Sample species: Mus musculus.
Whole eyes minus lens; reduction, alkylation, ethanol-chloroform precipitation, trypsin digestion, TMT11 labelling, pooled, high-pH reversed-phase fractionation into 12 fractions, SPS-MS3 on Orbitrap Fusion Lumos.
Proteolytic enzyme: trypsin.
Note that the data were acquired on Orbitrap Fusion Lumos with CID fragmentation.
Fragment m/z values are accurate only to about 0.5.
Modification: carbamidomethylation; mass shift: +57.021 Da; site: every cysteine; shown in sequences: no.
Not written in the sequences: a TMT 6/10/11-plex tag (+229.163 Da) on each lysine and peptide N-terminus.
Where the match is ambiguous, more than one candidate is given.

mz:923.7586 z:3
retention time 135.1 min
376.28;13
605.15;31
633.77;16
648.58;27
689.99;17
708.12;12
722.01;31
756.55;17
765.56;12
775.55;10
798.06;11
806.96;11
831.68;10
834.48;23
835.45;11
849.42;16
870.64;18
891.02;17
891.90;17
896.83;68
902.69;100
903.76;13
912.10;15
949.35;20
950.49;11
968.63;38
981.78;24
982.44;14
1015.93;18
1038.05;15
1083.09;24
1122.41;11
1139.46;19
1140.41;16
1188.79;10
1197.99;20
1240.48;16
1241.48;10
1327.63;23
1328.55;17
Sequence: FFTSHNGM(+15.99)QFSTW(+3.99)DNDNDK (confidence 90%)
Modified residues: oxidation on M8 and oxidation to kynurenine on W13
Intensity explained: 49%
Backbone bonds with an ion: 9 of 18
Protein match: Fibrinogen gamma chain (Fgg, Q8VCM7)
Neutral mass: 2768.254 Da
Stretches of unproven order: F1-H5, N6-Q9, N15-D16, N17-D18
Fragment assignments: y(1) at 376.28, y(3) at 605.15, b(9)++ at 648.58, b(10)++ at 722.01, b(11)++ at 765.56, b(12)-H2O++ at 806.96, y(5) at 834.48, y(5) iso1 at 835.45, b(5) at 849.42, y(6) at 949.35, y(6) iso1 at 950.49, b(14)++ at 968.63, b(16)++ at 1083.09, y(7)-NH3 at 1122.41, y(7) at 1139.46, y(7) iso1 at 1140.41, b(18)++ at 1197.99, y(8) at 1240.48, y(8) iso1 at 1241.48, y(9) at 1327.63, y(9) iso1 at 1328.55